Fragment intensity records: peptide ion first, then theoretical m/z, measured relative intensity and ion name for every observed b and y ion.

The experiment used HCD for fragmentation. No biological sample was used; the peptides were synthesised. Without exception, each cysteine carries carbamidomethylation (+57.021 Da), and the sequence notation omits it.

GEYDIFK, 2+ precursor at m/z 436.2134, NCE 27
147.113 15 y(1)
187.071 49 b(2)
294.181 52 y(2)
343.181 7 y(5)^2+
350.135 1 b(3)
407.265 23 y(3)
465.162 2 b(4)
522.292 30 y(4)
685.356 100 y(5)

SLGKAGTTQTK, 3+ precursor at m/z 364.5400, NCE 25
147.113 5 y(1)
201.123 14 b(2)
248.160 6 y(2)
376.219 2 y(3)
417.738 9 y(8)^2+
446.248 100 y(9)^2+
477.267 8 y(4)
502.790 19 y(10)^2+
578.314 4 y(5)
635.336 25 y(6)
706.373 64 y(7)

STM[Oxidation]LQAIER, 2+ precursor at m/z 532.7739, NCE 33
175.119 19 y(1)
189.087 13 b(2)
304.162 17 y(2)
336.122 19 b(3)
417.246 18 y(3)
438.734 8 y(7)^2+
449.206 4 b(4)
488.283 64 y(4)
577.265 2 b(5)
616.341 87 y(5)
648.302 2 b(6)
729.425 100 y(6)
876.461 29 y(7)

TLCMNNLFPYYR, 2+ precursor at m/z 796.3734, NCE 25
175.119 6 y(1)
215.139 8 b(2)
338.182 4 y(2)
375.170 14 b(3)
501.246 4 y(3)
506.210 2 b(4)
598.298 100 y(4)
689.308 18 y(10)^2+
734.296 3 b(6)
745.367 50 y(5)
847.380 9 b(7)
858.451 14 y(6)
972.494 16 y(7)
994.448 5 b(8)
1086.537 26 y(8)
1217.577 25 y(9)
1377.608 24 y(10)